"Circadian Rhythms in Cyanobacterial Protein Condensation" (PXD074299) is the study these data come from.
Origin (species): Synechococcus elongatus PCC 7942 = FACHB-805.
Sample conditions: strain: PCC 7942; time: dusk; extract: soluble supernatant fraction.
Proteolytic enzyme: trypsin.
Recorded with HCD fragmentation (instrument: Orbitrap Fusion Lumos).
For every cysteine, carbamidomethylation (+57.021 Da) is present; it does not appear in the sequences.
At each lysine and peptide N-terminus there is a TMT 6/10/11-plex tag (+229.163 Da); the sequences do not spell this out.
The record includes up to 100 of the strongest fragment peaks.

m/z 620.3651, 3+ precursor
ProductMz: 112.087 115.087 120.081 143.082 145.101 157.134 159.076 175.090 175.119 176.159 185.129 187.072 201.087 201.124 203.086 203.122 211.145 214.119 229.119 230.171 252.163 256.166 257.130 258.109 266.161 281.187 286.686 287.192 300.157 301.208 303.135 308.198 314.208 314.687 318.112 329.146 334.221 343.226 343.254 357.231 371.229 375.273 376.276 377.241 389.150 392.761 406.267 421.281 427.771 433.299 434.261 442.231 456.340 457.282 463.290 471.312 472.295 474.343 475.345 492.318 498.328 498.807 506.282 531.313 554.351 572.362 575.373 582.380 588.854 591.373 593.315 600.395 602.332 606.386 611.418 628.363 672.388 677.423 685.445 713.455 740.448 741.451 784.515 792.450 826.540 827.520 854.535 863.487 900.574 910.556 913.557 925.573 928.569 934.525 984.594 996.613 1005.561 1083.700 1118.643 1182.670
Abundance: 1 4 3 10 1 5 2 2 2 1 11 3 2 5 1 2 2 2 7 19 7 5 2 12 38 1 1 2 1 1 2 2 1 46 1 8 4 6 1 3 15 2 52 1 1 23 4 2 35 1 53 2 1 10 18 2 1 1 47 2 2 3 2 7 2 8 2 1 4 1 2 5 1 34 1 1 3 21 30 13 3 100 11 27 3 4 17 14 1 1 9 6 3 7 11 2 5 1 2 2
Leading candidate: GFPPILAAADAMVK
Conf.: toss-up
Next best: GFPPIIAAADAMVK (toss-up)
Observed mass: 1858.073 Da
Matched peaks for the leading candidate:
741.451,b5
434.261,b2
376.276,y1
475.345,y2
606.386,y3
792.450,y5
677.423,y4
230.171,tag ion
854.535,b6
863.487,y6
713.455,a5
258.109,internal AAD
185.129,internal LA
143.082,internal AA
329.146,internal AAAD
531.313,b3
934.525,y7
925.573,b7
1005.561,y8
157.134,internal LA-CO
256.166,internal LAA
115.087,internal AA-CO
406.267,a2
187.072,internal AD
120.081,immonium F
826.540,a6
214.119,internal AAA
159.076,internal AD-CO
421.281,internal PPIL
287.192,b1
996.613,b8
175.090,internal AM-CO
211.145,internal PI
308.198,internal PPI
1118.643,y9
1182.670,b10
492.318,internal PPILA
203.086,internal AM
389.150,internal ADAM
628.363,b4
318.112,internal DAM